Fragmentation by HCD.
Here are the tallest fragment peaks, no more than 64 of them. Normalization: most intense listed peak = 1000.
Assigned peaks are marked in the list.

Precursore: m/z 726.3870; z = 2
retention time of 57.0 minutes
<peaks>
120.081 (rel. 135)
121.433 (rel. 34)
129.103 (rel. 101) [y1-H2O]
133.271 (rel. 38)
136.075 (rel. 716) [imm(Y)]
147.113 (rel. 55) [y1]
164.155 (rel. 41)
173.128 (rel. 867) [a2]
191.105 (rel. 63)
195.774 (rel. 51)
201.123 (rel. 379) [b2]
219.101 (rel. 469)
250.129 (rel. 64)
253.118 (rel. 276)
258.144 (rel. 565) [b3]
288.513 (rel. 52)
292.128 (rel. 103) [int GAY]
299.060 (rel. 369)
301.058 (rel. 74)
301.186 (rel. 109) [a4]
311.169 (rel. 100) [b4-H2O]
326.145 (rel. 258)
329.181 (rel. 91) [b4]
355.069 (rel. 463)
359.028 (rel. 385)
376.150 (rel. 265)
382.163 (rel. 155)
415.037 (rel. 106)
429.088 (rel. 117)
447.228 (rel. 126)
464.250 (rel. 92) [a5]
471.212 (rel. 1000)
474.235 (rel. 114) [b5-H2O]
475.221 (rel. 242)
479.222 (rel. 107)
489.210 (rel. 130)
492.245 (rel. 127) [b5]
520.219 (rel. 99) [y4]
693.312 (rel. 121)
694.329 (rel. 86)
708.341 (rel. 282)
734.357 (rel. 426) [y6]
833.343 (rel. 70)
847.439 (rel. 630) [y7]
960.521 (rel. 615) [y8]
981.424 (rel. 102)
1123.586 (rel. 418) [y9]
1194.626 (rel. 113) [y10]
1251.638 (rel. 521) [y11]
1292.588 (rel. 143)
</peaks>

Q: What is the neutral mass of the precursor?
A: Neutral mass: 1450.759 Da; formula: (m/z − 1.00728) × 2.

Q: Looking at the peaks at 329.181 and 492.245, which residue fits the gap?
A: The gap equals 163.064 and corresponds to tyrosine (Y), which has a residue mass of 163.063.

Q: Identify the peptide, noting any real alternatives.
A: SLGAYILTLDEEK (0.99)

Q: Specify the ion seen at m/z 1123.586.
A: mz=1123.586; ion=y9; description=the last 9 residues (YILTLDEEK), charge 1+

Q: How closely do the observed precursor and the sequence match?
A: Expected m/z 726.3850; deviation +2.7 ppm.

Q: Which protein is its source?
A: Putative pyridoxal-dependent decarboxylase domain-containing protein 2 (PDXDC2P, Q6P474), residues 97 to 109.

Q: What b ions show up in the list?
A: b2, b3, b4 and b5.